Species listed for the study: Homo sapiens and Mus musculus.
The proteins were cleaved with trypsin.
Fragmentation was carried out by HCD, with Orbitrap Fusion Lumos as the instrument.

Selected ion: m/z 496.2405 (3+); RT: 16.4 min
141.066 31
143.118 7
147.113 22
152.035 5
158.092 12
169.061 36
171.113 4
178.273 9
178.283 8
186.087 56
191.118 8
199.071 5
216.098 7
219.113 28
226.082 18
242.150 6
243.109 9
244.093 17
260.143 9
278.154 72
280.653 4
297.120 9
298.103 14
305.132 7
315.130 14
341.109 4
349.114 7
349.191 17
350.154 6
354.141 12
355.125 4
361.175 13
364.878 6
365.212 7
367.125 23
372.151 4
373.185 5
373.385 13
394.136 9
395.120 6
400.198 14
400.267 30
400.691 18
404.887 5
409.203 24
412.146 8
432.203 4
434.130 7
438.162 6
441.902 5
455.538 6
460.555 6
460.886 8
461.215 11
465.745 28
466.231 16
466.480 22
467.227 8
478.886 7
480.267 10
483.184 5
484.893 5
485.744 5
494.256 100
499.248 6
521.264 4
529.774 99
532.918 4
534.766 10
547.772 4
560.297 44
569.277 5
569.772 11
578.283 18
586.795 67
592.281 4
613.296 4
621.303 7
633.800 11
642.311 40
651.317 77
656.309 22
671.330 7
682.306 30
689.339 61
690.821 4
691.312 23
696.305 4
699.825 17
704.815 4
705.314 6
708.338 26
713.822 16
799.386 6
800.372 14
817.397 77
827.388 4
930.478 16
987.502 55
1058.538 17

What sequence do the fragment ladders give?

Since the precursor at m/z 496.2405 has charge 3+, its neutral mass is 1485.700 Da.

y ladder (C-terminus first), start = water + proton (19.018):
y1 147.113: +128.095 = K
y3 400.267: +253.154 = a gap that fits P + R (order open)
y4 560.297: +160.030 = C(+57.02)
y5 689.339: +129.042 = E
y6 817.397: +128.058 = Q
y7 930.478: +113.081 = L/I
y8 987.502: +57.024 = G
y9 1058.538: +71.036 = A
MH+ - last y ion: 428.17 = a gap, not read here

Series: b; read from: N-terminus; start: a proton (1.007):
b2 186.087: +185.080 = a gap that fits A + N, or G + Q (order open)
b3 315.130: +129.043 = E

From b 315.130, y 1058.538 and the neutral mass: 114.05 = N

Putting the steps together: [gap 185.080]ENAGLQEC[+57.0215][gap 253.154]K. This is not a full sequence. Each L may be isoleucine.

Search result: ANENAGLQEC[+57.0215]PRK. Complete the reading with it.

- AN: calculated 185.080, observed 185.080
- PR: calculated 253.154, observed 253.154
Whole peptide: calculated 1485.699 Da, measured 1485.700.

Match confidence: 99%
Peak assignments: 143.118 = int(GL-CO), 147.113 = y1, 158.092 = a2, 169.061 = b2-NH3, 171.113 = int(GL), 186.087 = b2, 216.098 = int(NE-CO), 226.082 = int(NE-H2O), 242.150 = int(LQ), 243.109 = int(NAG), 244.093 = int(NE), 280.653 = y4(2+), 297.120 = b3-H2O, 298.103 = b3-NH3, 315.130 = b3, 372.151 = int(ENAG), 400.198 = y6-H2O(2+), 400.267 = y3, 400.691 = y6-NH3(2+), 409.203 = y6(2+), 412.146 = b4-NH3, 465.745 = y7(2+), 483.184 = b5-NH3, 485.744 = y8-NH3(2+), 494.256 = y8(2+), 521.264 = y9-NH3(2+), 529.774 = y9(2+), 560.297 = y4, 578.283 = y10-NH3(2+), 586.795 = y10(2+), 642.311 = y11-H2O(2+), 651.317 = y11(2+), 671.330 = y5-H2O, 689.339 = y5, 699.825 = y12-NH3(2+), 708.338 = y12(2+), 799.386 = y6-H2O, 800.372 = y6-NH3, 817.397 = y6, 930.478 = y7, 987.502 = y8, 1058.538 = y9